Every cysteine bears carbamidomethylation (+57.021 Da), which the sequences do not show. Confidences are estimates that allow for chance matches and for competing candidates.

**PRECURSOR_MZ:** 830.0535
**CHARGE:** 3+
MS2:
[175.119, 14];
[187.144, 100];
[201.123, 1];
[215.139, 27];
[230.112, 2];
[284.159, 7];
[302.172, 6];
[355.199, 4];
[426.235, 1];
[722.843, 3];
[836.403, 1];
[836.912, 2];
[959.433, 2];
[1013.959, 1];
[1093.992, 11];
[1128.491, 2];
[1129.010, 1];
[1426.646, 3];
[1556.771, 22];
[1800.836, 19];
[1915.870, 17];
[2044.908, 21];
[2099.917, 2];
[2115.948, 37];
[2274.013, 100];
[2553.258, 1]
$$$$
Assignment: TLSAAEDEDIWMELQYFRDR
Est. probability: 0.90
Calculated monoisotopic mass: 2487.1376 Da | Explained intensity: 97% | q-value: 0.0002 | Source protein: DUF1428 domain-containing protein (NVIE_014490, A0A060HK66) | Organism: Nitrososphaera viennensis | Observed mass: 2487.139 Da
Identified fragments: 175.119 is y1 | 187.144 is a2 | 201.123 is internal-LS | 215.139 is b2 | 230.112 is internal-SAA | 284.159 is b3-H2O | 302.172 is b3 | 355.199 is b4-H2O | 426.235 is b5-H2O | 836.403 is y12++ | 836.912 is y12++ isotope | 1013.959 is y15-H2O++ | 1093.992 is y17++ | 1426.646 is y10-NH3 | 1556.771 is y11 | 1800.836 is y13 | 1915.870 is y14 | 2044.908 is y15 | 2115.948 is y16 | 2274.013 is y18

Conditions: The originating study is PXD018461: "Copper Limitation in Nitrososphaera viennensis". Sample: Nitrososphaera viennensis EN76. Experimental condition: strain: EN76; material: cells; treatment: copper limitation (TETA chelator); time: 13 days; extract: TRIzol protein extract. Digestion protease: trypsin. Mass spectrometer: Q Exactive Plus. Charge deconvolution was applied to those fragments whose charge was readable.